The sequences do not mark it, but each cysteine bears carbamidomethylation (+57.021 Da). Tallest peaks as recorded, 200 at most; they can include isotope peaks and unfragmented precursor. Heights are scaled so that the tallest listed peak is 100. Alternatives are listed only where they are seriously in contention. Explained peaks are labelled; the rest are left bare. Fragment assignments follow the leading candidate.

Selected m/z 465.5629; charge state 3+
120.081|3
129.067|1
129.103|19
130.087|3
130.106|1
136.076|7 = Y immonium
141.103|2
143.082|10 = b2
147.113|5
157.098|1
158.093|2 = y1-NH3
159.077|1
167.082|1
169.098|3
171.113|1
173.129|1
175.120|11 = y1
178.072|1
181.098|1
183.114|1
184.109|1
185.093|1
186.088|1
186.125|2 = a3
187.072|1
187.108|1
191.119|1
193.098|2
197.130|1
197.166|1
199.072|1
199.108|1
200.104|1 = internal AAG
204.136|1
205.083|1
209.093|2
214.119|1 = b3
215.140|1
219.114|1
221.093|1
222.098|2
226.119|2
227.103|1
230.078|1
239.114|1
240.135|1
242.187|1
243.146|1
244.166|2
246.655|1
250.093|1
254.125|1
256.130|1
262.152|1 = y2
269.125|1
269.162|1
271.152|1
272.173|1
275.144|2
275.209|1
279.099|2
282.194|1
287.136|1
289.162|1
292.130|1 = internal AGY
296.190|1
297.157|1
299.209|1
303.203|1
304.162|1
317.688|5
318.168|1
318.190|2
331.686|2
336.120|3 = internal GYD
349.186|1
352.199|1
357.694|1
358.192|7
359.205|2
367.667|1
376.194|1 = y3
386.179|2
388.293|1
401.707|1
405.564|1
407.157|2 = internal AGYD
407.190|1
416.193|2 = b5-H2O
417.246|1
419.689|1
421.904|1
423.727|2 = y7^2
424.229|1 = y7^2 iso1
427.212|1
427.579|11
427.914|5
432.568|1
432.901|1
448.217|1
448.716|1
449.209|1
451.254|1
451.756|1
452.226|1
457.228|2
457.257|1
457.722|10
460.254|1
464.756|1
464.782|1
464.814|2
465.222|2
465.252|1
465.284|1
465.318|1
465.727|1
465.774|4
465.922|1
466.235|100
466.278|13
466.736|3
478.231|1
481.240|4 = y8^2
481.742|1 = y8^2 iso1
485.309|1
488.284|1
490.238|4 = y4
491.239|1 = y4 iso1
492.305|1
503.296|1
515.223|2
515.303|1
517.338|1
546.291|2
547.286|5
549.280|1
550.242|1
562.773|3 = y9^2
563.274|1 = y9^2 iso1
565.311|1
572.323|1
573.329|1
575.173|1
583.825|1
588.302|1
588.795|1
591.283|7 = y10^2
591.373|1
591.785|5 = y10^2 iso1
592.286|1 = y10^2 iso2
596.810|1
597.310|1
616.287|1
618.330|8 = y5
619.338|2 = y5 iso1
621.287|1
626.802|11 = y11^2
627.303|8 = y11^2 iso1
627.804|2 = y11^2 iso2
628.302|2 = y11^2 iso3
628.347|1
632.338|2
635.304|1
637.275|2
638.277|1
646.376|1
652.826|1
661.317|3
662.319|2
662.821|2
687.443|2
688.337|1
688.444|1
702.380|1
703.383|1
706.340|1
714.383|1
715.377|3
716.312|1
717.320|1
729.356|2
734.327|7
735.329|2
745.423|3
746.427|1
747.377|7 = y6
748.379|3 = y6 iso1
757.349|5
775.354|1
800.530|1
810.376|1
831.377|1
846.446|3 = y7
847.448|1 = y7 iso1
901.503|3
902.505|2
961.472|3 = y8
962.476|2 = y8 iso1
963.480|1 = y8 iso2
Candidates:
#1 AAAGYDVEKNNSR (prob. 99%)
Precursor mass error: +5.9 ppm
Intensity explained: 25%
Precursor neutral mass: 1393.667 Da
Peptide ends: one end was not made by the enzyme
Residues the ladder does not order: none

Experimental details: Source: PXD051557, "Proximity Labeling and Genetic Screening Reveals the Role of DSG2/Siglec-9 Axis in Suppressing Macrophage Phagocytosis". The sample was obtained from Homo sapiens. Sample details: strain: A375 melanoma cell line; material: cells; extract: streptavidin enrichment of biotinylated proteins. The digestion used trypsin. Spectra were acquired by HCD fragmentation; the instrument was Q Exactive.